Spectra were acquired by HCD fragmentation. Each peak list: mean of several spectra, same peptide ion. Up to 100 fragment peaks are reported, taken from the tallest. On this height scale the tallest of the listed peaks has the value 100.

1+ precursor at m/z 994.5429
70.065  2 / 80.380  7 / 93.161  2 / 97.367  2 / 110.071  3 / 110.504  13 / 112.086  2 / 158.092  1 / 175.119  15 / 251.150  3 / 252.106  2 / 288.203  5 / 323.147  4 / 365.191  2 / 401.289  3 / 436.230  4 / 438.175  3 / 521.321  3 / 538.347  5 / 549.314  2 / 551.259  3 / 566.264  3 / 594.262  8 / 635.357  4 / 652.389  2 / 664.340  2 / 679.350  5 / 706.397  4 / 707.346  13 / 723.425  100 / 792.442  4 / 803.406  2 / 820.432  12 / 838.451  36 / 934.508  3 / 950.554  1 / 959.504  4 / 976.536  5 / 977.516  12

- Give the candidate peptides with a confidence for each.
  {"GVN(+0.98)ANHIIR": "99%"}

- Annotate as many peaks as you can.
  723.425 = y6, 838.451 = y7, 175.119 = y1, 707.346 = b7, 977.516 = prec-NH3, 820.432 = b8, 594.262 = b6, 679.350 = a7, 288.203 = y2, 976.536 = prec-H2O, 538.347 = y4, 436.230 = int. ANHI, 792.442 = a8, 706.397 = y6-NH3, 323.147 = int. ANH, 635.357 = y5-NH3, 438.175 = int. N(+0.98)ANH, 251.150 = int. HI, 566.264 = a6, 110.071 = imm. H, 521.321 = y4-NH3, 401.289 = y3, 365.191 = int. NHI, 803.406 = b8-NH3, 252.106 = int. NH, 652.389 = y5, 112.086 = imm. R-NH3

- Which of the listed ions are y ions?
  y1, y2, y3, y4, y5, y6 and y7.

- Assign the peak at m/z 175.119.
  You are looking at y1 at m/z 175.119, which corresponds to the last residue (R), charge 1+.

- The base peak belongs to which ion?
  m/z 723.425, ion y6, the last 6 residues (ANHIIR), charge 1+.

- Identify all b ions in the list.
  b6, b7 and b8.